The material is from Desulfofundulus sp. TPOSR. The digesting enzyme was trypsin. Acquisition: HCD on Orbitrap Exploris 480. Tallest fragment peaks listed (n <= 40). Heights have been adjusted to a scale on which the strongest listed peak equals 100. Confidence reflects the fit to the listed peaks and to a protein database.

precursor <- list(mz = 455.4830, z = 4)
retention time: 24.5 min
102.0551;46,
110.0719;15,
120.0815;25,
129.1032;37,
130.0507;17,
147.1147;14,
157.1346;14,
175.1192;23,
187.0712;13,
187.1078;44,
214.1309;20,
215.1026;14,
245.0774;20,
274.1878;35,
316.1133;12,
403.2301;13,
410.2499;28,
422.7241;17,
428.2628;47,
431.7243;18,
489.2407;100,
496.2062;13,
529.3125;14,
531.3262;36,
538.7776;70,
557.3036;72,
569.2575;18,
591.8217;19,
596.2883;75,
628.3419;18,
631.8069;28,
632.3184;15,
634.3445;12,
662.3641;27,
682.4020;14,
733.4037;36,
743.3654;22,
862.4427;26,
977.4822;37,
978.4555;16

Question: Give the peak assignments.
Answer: 102.0551 imm. E, 175.1192 y1, 187.0712 internal AD, 187.1078 internal DV-CO, 214.1309 b2, 215.1026 internal DV, 245.0774 internal DE, 274.1878 y2, 316.1133 internal EAD, 403.2301 y3, 410.2499 b4-H2O, 422.7241 y7-H2O++, 428.2628 b4, 431.7243 y7++, 489.2407 y8++, 529.3125 a5, 531.3262 y4, 538.7776 y9++, 557.3036 b5, 596.2883 y10++, 628.3419 b6, 631.8069 y11++, 662.3641 y5, 733.4037 y6, 743.3654 b7, 862.4427 y7, 977.4822 y8

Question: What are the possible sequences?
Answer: {"GRLTEADVDEAMKEVR": "almost certain"}

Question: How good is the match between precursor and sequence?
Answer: Against the calculated m/z of 455.4808, the error is +4.8 ppm.

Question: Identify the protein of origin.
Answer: Signal recognition particle protein (ffh, A0A6N7IRU8, Desulfofundulus thermobenzoicus), residues 21 to 36; it is shared, with other genes numbering 1.

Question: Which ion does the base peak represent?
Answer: Ion: y8++. m/z: 489.2407. Corresponds to the last 8 residues (DEAMKEVR), charge 2+.

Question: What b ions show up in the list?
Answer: b2, b4, b5, b6 and b7.